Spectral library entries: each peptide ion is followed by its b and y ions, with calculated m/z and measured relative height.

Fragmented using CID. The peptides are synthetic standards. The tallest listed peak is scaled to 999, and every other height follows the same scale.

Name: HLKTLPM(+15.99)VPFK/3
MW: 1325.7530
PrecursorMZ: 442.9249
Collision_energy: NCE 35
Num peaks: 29
147.113 71 y1+
196.121 1 y3++
240.650 5 b4++
251.150 151 b2+
294.181 22 y2+
297.192 199 b5++
319.173 1 y5++
345.719 52 b6++
367.699 999 y6++
379.245 59 b3+
391.234 177 y3+
419.236 109 b7++
424.241 64 y7++
468.770 237 b8++
474.765 10 y8++
480.293 21 b4+
490.302 89 y4+
517.297 78 b9++
538.812 131 y9++
590.831 425 b10++
593.377 221 b5+
595.354 203 y10++
637.338 55 y5+
690.430 8 b6+
734.391 390 y6+
837.465 35 b7+
847.475 18 y7+
936.534 53 b8+
948.522 37 y8+

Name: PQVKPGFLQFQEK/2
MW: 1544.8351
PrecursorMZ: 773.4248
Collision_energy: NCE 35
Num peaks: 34
226.119 81 b2+
276.155 10 y2+
304.182 1 b6++
325.187 175 b3+
396.716 1 y6++
404.214 9 y3+
434.258 4 b8++
453.282 80 b4+
470.250 2 y7++
498.287 4 b9++
498.761 4 y8++
547.287 32 y9++
550.335 15 b5+
551.282 66 y4+
607.356 14 b6+
611.335 47 y10++
635.851 23 b11++
660.869 70 y11++
679.341 47 y5+
700.372 54 b12++
724.898 33 y12++
754.425 34 b7+
792.425 41 y6+
867.509 24 b8+
939.493 14 y7+
995.567 55 b9+
996.515 57 y8+
1093.568 999 y9+
1142.636 39 b10+
1221.663 142 y10+
1270.694 36 b11+
1320.731 109 y11+
1399.737 18 b12+
1448.790 2 y12+

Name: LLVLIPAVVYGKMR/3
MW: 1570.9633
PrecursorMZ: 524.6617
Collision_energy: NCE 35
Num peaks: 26
175.119 5 y1+
227.175 554 b2+
246.142 2 y4++
306.159 7 y2+
326.244 182 b3+
434.254 9 y3+
439.328 88 b4+
462.260 6 y8++
491.276 8 y4+
510.787 346 y9++
552.412 48 b5+
567.329 679 y10++
623.871 999 y11++
649.465 4 b6+
654.339 5 y5+
673.405 179 y12++
699.433 2 b13++
720.502 2 b7+
729.947 203 y13++
753.408 4 y6+
819.570 4 b8+
852.476 2 y7+
918.639 2 b9+
923.513 1 y8+
1020.566 15 y9+
1133.650 1 y10+

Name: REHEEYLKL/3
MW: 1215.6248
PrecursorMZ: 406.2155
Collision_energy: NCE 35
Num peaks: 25
130.602 1 y2++
132.102 117 y1+
187.144 2 y3++
212.109 136 b3++
260.197 206 y2+
268.676 46 y4++
276.630 309 b4++
286.151 86 b2+
333.197 9 y5++
341.151 445 b5++
373.281 88 y3+
397.718 96 y6++
422.683 999 b6++
423.210 999 b3+
466.248 49 y7++
479.225 233 b7++
536.344 207 y4+
543.272 208 b8++
552.253 806 b4+
665.387 112 y5+
681.295 78 b5+
794.429 46 y6+
844.358 101 b6+
931.488 3 y7+
957.442 193 b7+

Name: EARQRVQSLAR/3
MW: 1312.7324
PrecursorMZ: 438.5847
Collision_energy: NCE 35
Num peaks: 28
175.119 289 y1+
179.098 3 b3++
180.124 20 y3++
201.087 66 b2+
223.640 22 y4++
243.127 24 b4++
246.156 153 y2+
287.669 23 y5++
321.178 158 b5++
337.203 34 y6++
357.188 87 b3+
359.240 171 y3+
370.712 82 b6++
415.254 339 y7++
434.741 23 b7++
446.272 526 y4+
478.257 144 b8++
479.283 513 y8++
485.247 58 b4+
534.799 323 b9++
557.334 346 y9++
570.318 999 b10++
574.331 280 y5+
592.852 162 y10++
641.348 15 b5+
673.399 188 y6+
740.416 4 b6+
829.500 2 y7+

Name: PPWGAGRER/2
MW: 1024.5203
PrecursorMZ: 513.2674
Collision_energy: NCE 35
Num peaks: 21
175.119 199 y1+
195.113 15 b2+
259.146 2 y4++
304.162 31 y2+
323.175 13 y6++
361.690 14 b7++
381.192 37 b3+
416.215 320 y7++
426.212 59 b8++
438.214 29 b4+
460.263 39 y3+
464.741 999 y8++
509.251 2 b5+
517.284 7 y4+
566.272 14 b6+
588.321 40 y5+
645.343 91 y6+
722.373 57 b7+
831.422 83 y7+
851.416 429 b8+
928.475 38 y8+

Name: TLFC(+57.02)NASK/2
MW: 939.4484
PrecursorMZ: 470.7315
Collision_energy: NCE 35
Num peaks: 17
147.113 4 y1+
210.116 1 y4++
215.139 234 b2+
234.145 17 y2+
290.131 1 y5++
305.182 4 y3+
362.207 29 b3+
363.666 108 y6++
419.225 16 y4+
420.208 23 y7++
522.238 6 b4+
579.255 102 y5+
636.281 2 b5+
707.318 8 b6+
726.324 999 y6+
794.350 7 b7+
839.408 5 y7+

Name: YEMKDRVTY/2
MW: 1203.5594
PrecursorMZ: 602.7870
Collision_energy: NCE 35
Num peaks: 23
182.081 26 y1+
283.129 109 y2+
293.113 471 b2+
327.166 2 y5++
334.141 3 b5++
382.197 9 y3+
391.214 47 y6++
412.192 66 b6++
424.154 45 b3+
456.734 999 y7++
461.726 87 b7++
512.250 499 b8++
521.255 305 y8++
538.298 213 y4+
552.249 17 b4+
653.325 463 y5+
667.276 96 b5+
781.420 376 y6+
823.377 53 b6+
912.461 616 y7+
922.445 150 b7+
1023.493 23 b8+
1041.503 22 y8+

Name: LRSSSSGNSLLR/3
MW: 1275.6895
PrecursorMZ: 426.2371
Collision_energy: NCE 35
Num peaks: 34
175.119 206 y1+
179.116 6 b3++
201.147 49 y3++
222.632 9 b4++
244.663 145 y4++
266.148 44 b5++
270.192 101 b2+
288.203 955 y2+
301.685 390 y5++
309.664 214 b6++
330.195 202 y6++
338.175 277 b7++
357.224 26 b3+
373.711 224 y7++
395.196 927 b8++
401.287 999 y3+
417.227 107 y8++
438.712 538 b9++
444.257 100 b4+
488.319 865 y4+
495.254 531 b10++
504.259 47 y10++
531.289 457 b5+
551.796 196 b11++
582.310 29 y11++
602.362 336 y5+
618.321 643 b6+
659.383 142 y6+
675.342 396 b7+
746.416 30 y7+
789.385 192 b8+
833.448 1 y8+
876.417 19 b9+
989.501 2 b10+

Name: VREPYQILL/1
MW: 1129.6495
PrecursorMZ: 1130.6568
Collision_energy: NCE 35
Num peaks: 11
385.219 332 b3+
482.272 23 b4+
486.329 44 y4+
645.336 190 b5+
649.392 2 y5+
746.445 115 y6+
773.394 405 b6+
875.487 69 y7+
886.478 398 b7+
999.562 999 b8+
1031.588 106 y8+

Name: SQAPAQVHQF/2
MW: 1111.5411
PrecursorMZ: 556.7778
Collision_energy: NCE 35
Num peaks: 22
166.086 20 y1+
216.098 418 b2+
287.135 443 b3+
294.145 27 y2+
365.188 8 y6++
384.188 6 b4+
410.209 22 b8++
413.714 88 y7++
431.204 183 y3+
449.233 169 y8++
455.225 40 b5+
474.238 174 b9++
513.262 22 y9++
530.272 138 y4+
583.283 51 b6+
658.331 48 y5+
682.352 118 b7+
729.368 24 y6+
819.411 34 b8+
826.421 999 y7+
897.458 496 y8+
947.469 58 b9+